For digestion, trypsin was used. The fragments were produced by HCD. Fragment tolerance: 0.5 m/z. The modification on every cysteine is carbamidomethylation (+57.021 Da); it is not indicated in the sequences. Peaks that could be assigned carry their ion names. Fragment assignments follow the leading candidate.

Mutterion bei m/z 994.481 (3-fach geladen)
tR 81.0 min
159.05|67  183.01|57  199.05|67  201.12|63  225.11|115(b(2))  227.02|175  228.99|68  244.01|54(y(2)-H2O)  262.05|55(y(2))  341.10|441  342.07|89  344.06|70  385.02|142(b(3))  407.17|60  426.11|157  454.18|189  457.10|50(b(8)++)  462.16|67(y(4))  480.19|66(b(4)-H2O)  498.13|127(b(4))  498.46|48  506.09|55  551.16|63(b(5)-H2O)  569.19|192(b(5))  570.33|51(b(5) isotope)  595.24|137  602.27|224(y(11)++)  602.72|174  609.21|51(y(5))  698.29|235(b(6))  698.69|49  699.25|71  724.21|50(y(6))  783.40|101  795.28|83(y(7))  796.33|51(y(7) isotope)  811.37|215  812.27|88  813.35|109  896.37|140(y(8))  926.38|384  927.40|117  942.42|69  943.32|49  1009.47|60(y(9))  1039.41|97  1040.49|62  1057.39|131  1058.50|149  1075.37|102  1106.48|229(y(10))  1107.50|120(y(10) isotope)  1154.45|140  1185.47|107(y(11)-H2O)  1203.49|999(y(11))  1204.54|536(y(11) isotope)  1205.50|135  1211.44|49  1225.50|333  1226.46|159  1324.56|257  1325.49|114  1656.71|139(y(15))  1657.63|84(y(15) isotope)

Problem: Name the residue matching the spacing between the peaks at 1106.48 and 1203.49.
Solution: The gap comes to 97.01. The residue that fits is proline (P), residue mass 97.05.

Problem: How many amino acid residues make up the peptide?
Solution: Residues: 27.

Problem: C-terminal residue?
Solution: The residue is lysine (K).

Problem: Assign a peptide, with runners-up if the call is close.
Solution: SHCIAEVDKDAVPENLPPLTADFAEDK
ID confidence: 0.98

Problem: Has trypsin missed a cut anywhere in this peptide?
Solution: Uncut after K9; total 1.

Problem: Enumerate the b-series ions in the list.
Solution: b2, b3, b4, b5, b6 and b8.

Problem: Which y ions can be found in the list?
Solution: y2, y4, y5, y6, y7, y8, y9, y10, y11 and y15.